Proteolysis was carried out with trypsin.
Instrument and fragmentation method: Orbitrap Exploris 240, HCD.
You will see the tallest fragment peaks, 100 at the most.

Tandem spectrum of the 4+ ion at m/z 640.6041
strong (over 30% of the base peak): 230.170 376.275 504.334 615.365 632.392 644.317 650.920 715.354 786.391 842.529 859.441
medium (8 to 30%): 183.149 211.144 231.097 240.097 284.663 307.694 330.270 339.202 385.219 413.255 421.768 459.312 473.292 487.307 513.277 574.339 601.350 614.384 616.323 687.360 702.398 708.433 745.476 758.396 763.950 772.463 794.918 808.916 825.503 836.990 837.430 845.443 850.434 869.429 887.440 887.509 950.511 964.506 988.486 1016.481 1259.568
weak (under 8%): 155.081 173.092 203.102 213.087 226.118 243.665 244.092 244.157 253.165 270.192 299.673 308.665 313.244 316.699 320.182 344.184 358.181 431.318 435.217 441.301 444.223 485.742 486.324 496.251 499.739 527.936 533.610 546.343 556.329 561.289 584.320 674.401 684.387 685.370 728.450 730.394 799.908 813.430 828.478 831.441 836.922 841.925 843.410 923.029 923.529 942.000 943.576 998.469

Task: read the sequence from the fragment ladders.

Neutral mass 2558.387 Da (precursor m/z 640.6041, 4+).

For the y series, read from the C-terminus and start from water plus a proton (19.018):
y1 376.275: +357.257 = K(+229.16)
y2 504.334: +128.059 = Q
y3 632.392: +128.058 = Q
y4 745.476: +113.084 = L/I
y5 842.529: +97.053 = P
y6 943.576: +101.047 = T
What is left from the last y ion to MH+: 1615.82 = a gap, left open

The b-ion series, read from the N-terminus, with a start of 1.007 (one proton):
b2 270.192: +269.185 = a gap that fits L/I + R (order open)
b3 385.219: +115.027 = D
b4 513.277: +128.058 = Q
b5 644.317: +131.040 = M
b6 715.354: +71.037 = A
b7 786.391: +71.037 = A
b8 887.440: +101.049 = T
b9 1016.481: +129.041 = E
b11 1259.568: +243.087 = a gap that fits D + Q, or E + N, or G + W (order open)

The complement of y 943.576 lies 357.26 from b 1259.568: K(+229.16)

From these steps alone: <269.185>DQMAATE<243.087>K[+229.1629]TPLQQK[+229.1629]. Any L could be I.

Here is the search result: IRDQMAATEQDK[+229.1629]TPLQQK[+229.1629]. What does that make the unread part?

IR weighs 269.185, for the gap of 269.185.
QD weighs 243.086, for the gap of 243.087.
Whole peptide: calculated 2558.389 Da, measured 2558.387.

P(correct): 99%
Peak labels: 376.275 y1; 504.334 y2; 632.392 y3; 316.699 y3(2+); 745.476 y4; 842.529 y5; 421.768 y5(2+); 943.576 y6; 650.920 y7(2+); 708.433 y8(2+); 772.463 y9(2+); 836.990 y10(2+); 887.509 y11(2+); 923.029 y12(2+); 270.192 b2; 385.219 b3; 513.277 b4; 644.317 b5; 715.354 b6; 358.181 b6(2+); 786.391 b7; 887.440 b8; 444.223 b8(2+); 1016.481 b9; 1259.568 b11; 808.916 b12(2+); 859.441 b13(2+); 964.506 b15(2+); 486.324 y2-H2O; 487.307 y2-NH3; 244.157 y2-NH3(2+); 614.384 y3-H2O; 615.365 y3-NH3; 728.450 y4-NH3; 825.503 y5-NH3; 413.255 y5-NH3(2+); 763.950 y9-NH3(2+); 828.478 y10-NH3(2+); 253.165 b2-NH3; 496.251 b4-NH3; 869.429 b8-H2O; 435.217 b8-H2O(2+); 998.469 b9-H2O; 499.739 b9-H2O(2+); 799.908 b12-H2O(2+); 850.434 b13-H2O(2+); 616.323 a5; 687.360 a6; 758.396 a7; 988.486 a9; 155.081 internal-AT-H2O; 173.092 internal-AT; 183.149 internal-PL-CO; 203.102 internal-TE-CO; 211.144 internal-PL; 213.087 internal-TE-H2O; 231.097 internal-TE; 244.092 internal-DQ; 339.202 internal-PLQ; 431.318 internal-K[+229.1629]T-CO; 441.301 internal-K[+229.1629]T-H2O; 459.312 internal-K[+229.1629]T; 473.292 internal-DK[+229.1629]; 556.329 internal-DK[+229.1629]T-H2O; 574.339 internal-DK[+229.1629]T; 601.350 internal-QDK[+229.1629]; 702.398 internal-QDK[+229.1629]T; 730.394 internal-EQDK[+229.1629]; 230.170 intact tag; 923.529 y12(2+)+i